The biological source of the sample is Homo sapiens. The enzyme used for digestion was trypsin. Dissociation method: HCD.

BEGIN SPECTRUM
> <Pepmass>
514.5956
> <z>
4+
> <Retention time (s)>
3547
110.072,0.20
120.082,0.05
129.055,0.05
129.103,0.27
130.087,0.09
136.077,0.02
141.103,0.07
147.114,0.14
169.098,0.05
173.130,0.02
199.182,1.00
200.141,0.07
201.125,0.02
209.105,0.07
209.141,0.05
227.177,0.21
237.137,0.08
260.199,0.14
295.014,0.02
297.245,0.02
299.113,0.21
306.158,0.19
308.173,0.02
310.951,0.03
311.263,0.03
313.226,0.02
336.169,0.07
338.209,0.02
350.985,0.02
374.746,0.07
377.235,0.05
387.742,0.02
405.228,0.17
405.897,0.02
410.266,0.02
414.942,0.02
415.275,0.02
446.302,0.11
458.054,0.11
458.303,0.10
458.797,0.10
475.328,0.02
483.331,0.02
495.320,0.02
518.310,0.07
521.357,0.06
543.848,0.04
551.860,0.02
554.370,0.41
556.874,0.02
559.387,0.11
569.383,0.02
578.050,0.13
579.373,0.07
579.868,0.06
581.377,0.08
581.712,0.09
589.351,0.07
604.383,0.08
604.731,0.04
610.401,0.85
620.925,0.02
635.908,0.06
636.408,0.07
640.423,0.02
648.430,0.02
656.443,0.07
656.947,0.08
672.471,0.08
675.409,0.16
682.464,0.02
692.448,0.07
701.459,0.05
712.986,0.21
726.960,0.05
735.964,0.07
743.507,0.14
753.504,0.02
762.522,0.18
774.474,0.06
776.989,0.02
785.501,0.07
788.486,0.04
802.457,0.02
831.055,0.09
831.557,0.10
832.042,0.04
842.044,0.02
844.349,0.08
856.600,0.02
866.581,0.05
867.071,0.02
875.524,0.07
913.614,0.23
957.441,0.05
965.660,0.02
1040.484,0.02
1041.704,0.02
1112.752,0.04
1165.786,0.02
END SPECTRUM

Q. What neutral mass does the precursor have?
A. 2054.353 Da, found by subtracting 1.00728 from the m/z and multiplying the difference by 4.

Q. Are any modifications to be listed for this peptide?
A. No modifications to list.

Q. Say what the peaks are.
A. 110.07 -> immonium H, 129.10 -> y1-H2O, 130.09 -> y1-NH3, 141.10 -> int(PA-CO), 147.11 -> y1, 169.10 -> int(PA), 173.13 -> int(LS-CO), 199.18 -> a2, 200.14 -> int(AK), 201.13 -> int(LS), 209.11 -> int(AH), 209.14 -> int(HV-CO), 227.18 -> b2, 237.14 -> int(HV), 260.20 -> y2, 306.16 -> int(PAH), 308.17 -> int(AHV), 313.23 -> int(IAK), 405.23 -> int(PAHV), 446.30 -> y4, 458.05 -> y18(4+), 458.30 -> y18(4+) iso1, 518.31 -> int(PAHVI), 521.36 -> y10(2+), 554.37 -> y16(3+), 556.87 -> y11(2+), 559.39 -> y5, 578.05 -> y17(3+), 589.35 -> int(PAHVIA), 610.40 -> y18(3+), 620.93 -> y12(2+), 656.44 -> y13(2+), 656.95 -> y13(2+) iso1, 672.47 -> y6, 692.45 -> b14(2+), 712.99 -> y14(2+), 743.51 -> y7, 762.52 -> y15(2+), 831.06 -> y16(2+), 831.56 -> y16(2+) iso1, 856.60 -> y8, 866.58 -> y17(2+), 913.61 -> y9, 1041.70 -> y10, 1112.75 -> y11

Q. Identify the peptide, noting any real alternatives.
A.
1. IIPAHVIAKAKGLAILSVIK 99%